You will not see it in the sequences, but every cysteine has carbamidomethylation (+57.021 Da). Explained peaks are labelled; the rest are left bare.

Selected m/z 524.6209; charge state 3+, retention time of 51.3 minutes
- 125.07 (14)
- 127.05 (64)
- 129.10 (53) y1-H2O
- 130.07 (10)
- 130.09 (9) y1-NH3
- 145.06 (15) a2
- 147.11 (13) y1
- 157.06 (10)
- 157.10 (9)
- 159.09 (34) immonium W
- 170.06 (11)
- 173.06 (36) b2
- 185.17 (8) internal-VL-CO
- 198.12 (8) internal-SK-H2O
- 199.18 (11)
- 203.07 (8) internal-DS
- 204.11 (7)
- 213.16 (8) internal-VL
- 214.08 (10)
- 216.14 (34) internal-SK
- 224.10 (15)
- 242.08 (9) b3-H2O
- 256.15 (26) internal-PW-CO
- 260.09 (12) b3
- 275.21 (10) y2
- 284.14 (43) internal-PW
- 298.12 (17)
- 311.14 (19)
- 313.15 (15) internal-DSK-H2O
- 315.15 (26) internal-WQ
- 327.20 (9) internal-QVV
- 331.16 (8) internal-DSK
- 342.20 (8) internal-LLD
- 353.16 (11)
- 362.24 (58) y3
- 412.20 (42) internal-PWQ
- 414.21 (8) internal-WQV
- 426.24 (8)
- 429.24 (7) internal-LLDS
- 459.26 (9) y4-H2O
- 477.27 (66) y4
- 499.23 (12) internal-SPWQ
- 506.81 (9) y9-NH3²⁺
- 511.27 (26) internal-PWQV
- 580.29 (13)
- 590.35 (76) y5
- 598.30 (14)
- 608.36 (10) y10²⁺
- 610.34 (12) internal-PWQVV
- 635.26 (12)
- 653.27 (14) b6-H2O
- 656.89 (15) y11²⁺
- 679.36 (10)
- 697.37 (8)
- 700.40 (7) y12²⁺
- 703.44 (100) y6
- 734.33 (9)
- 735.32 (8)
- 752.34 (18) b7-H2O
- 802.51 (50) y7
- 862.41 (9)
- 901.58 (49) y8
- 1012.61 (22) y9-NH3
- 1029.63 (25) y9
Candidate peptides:
1. GDSPWQVVLLDSKK (very high, 99%)
Molecular formula: C71H114N18O22; Theoretical neutral mass: 1570.8355 Da; Share of listed intensity explained: 77%; Protein's organism: Homo sapiens; Order not fixed by the main ion series: G1-D2

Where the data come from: The sample was taken from Homo sapiens. Proteolysis was carried out with trypsin. Fragmented using HCD.